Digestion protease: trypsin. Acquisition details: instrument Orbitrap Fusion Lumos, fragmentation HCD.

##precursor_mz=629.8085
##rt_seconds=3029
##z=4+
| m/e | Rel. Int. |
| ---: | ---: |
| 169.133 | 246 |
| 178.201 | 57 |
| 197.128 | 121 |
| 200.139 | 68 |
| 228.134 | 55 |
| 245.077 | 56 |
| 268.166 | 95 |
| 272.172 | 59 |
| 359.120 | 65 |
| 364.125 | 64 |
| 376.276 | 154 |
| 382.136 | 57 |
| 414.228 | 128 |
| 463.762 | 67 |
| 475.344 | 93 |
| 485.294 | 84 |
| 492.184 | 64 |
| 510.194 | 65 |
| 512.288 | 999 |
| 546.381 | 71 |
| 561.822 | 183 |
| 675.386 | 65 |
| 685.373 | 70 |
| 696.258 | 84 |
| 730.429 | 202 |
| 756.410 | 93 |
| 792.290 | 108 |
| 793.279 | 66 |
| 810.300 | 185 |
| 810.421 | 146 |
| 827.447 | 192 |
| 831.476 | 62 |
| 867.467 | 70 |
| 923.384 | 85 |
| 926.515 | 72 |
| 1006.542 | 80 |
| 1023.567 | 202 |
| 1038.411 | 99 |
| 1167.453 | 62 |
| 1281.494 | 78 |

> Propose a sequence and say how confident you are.
EDHQGENLDENLVPVAAAEGRPR - confident

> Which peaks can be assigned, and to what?
internal VP-CO = 169.133, internal VP = 197.128, internal NL-CO = 200.139, internal NL = 228.134, b_2 = 245.077, internal PVA = 268.166, y_2 = 272.172, internal DEN = 359.120, b_3-H2O = 364.125, b_3 = 382.136, y_8++ = 414.228, y_9++ = 463.762, y_4 = 485.294, b_4-H2O = 492.184, b_4 = 510.194, y_10++ = 512.288, y_11++ = 561.822, y_13++ = 675.386, y_6 = 685.373, b_6 = 696.258, y_7 = 756.410, b_7-H2O = 792.290, b_7-NH3 = 793.279, b_7 = 810.300, y_8-NH3 = 810.421, y_8 = 827.447, b_8 = 923.384, y_9 = 926.515, y_10-NH3 = 1006.542, y_10 = 1023.567, b_9 = 1038.411, b_10 = 1167.453, b_11 = 1281.494